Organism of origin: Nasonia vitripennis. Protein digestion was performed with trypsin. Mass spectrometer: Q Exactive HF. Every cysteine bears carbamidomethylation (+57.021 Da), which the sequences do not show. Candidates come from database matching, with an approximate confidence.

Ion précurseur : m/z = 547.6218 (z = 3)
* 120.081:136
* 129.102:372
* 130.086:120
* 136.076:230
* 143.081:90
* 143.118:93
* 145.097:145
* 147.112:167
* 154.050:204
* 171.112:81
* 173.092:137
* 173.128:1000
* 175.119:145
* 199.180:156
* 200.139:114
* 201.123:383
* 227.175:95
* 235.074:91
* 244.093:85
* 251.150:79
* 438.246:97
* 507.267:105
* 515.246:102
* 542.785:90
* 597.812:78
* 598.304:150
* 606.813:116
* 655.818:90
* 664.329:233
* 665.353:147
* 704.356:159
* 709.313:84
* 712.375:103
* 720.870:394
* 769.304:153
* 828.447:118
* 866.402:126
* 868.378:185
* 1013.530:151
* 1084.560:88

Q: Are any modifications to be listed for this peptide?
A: No, none to report.

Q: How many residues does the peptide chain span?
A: Length: 15 residues.

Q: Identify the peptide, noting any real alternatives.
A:
1) SILDQAGQSFRPGHK	99%

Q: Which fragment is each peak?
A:
147.112  y1
438.246  y4
828.447  y7
1013.530  y9
507.267  y9++
1084.560  y10
542.785  y10++
606.813  y11++
664.329  y12++
720.870  y13++
201.123  b2
129.102  y1-H2O
130.086  y1-NH3
597.812  y11-H2O++
598.304  y11-NH3++
655.818  y12-NH3++
173.128  a2
199.180  internal IL-CO
227.175  internal IL
244.093  internal DQ
120.081  F immonium

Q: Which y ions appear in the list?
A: y1, y4, y7, y9, y10, y11, y12 and y13.

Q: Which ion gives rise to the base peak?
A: The signal at m/z 173.128 corresponds to a2, namely the first 2 residues (SI), charge 1+, minus CO.

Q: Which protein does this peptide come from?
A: poly(A)-specific ribonuclease (A0A7M7T6E7), residues 393 to 407 (shared; other genes: 1).

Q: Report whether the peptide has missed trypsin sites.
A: No, none.